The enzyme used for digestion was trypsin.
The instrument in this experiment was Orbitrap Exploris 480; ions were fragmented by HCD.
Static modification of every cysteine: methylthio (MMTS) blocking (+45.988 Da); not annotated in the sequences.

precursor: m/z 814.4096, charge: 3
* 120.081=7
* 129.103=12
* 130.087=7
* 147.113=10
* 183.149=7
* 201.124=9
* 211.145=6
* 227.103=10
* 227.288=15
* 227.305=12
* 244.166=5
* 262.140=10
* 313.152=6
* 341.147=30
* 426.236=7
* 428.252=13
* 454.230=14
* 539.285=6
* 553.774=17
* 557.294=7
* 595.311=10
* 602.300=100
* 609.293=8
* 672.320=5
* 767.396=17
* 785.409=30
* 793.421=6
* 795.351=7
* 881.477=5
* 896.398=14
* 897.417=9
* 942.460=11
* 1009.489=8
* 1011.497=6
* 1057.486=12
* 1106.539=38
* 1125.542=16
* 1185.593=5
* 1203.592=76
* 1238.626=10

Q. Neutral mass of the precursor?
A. A neutral mass of 2440.207 Da follows from (m/z − 1.00728) × 3.

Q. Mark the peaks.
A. 120.081 -> F immonium, 129.103 -> y1-H2O, 130.087 -> y1-NH3, 147.113 -> y1, 183.149 -> IP-CO internal, 201.124 -> a2, 211.145 -> IP internal, 227.103 -> PE internal, 262.140 -> y2, 341.147 -> PEN internal, 428.252 -> KDAI internal, 454.230 -> IPEN internal, 553.774 -> y10^2+, 595.311 -> PPLTAD internal, 602.300 -> y11^2+, 609.293 -> y5, 672.320 -> b6, 767.396 -> b7-H2O, 785.409 -> b7, 795.351 -> y7, 896.398 -> y8, 1009.489 -> y9, 1011.497 -> b9, 1106.539 -> y10, 1125.542 -> b10, 1185.593 -> y11-H2O, 1203.592 -> y11, 1238.626 -> b11

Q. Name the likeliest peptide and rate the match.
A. EVEKDAIPENLPPLTADFAEDK
Assignment confidence: 0.98
Competing matches: n/a